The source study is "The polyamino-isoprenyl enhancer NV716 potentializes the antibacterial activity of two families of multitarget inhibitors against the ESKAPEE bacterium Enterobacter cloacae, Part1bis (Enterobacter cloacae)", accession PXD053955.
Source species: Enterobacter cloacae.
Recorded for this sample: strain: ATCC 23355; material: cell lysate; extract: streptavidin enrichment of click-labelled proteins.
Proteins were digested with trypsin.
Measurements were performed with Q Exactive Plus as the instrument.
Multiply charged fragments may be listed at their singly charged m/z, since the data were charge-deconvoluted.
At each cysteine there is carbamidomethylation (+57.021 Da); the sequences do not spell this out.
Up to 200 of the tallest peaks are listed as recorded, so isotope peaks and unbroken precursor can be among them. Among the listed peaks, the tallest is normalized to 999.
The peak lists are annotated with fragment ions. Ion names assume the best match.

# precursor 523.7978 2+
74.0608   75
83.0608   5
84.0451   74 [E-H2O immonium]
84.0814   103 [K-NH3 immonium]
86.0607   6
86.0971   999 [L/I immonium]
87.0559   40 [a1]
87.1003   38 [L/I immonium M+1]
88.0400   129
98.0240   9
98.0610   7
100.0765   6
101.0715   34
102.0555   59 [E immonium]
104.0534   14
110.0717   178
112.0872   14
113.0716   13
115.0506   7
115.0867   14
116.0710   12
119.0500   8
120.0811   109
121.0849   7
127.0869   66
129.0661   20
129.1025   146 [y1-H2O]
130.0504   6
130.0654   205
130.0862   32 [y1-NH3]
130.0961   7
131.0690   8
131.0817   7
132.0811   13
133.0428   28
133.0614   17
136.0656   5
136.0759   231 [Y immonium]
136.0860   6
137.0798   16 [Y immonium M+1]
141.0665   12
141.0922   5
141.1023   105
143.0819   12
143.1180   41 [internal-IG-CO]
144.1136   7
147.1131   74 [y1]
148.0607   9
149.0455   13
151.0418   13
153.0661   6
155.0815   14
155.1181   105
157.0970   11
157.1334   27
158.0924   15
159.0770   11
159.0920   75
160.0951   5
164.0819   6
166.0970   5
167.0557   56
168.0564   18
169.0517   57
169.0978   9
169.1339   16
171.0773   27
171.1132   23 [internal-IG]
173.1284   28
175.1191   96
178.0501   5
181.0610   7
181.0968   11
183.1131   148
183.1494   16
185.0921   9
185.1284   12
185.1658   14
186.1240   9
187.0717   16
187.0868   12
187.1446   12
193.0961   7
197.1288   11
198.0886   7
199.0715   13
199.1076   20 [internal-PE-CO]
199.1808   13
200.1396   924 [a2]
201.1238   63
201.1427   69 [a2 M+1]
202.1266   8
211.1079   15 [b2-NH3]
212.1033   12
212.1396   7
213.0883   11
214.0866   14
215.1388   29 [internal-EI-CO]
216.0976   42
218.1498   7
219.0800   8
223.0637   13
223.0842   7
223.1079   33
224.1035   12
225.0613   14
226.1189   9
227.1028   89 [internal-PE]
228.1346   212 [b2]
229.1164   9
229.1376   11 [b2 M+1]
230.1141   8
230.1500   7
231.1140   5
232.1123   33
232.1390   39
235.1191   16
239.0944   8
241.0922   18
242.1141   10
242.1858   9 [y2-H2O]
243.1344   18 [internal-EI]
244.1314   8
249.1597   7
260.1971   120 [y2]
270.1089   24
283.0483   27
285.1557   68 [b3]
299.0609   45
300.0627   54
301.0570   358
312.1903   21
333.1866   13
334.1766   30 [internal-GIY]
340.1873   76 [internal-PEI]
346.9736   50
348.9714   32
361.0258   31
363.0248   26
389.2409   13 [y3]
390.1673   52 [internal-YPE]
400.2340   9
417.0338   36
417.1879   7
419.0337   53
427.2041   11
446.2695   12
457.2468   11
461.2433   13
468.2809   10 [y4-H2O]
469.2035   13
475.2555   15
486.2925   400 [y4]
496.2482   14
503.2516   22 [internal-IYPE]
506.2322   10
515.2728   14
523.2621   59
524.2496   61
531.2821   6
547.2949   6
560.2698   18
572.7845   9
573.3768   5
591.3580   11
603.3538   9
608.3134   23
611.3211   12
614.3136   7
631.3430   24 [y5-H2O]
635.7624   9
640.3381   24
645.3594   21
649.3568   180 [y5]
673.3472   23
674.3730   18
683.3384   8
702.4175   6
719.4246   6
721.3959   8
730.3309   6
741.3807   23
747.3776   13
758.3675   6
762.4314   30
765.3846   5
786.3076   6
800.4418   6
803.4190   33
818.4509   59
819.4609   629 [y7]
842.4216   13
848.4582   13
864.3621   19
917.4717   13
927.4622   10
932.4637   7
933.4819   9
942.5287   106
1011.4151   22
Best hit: NIGIYPEIK (very strong)
PTMs: none
Theoretical neutral mass: 1045.5808 Da
Precursor error: +0.2 ppm
Matched intensity: 54%
Bonds covered: 7 of 8
Precursor neutral mass: 1045.581 Da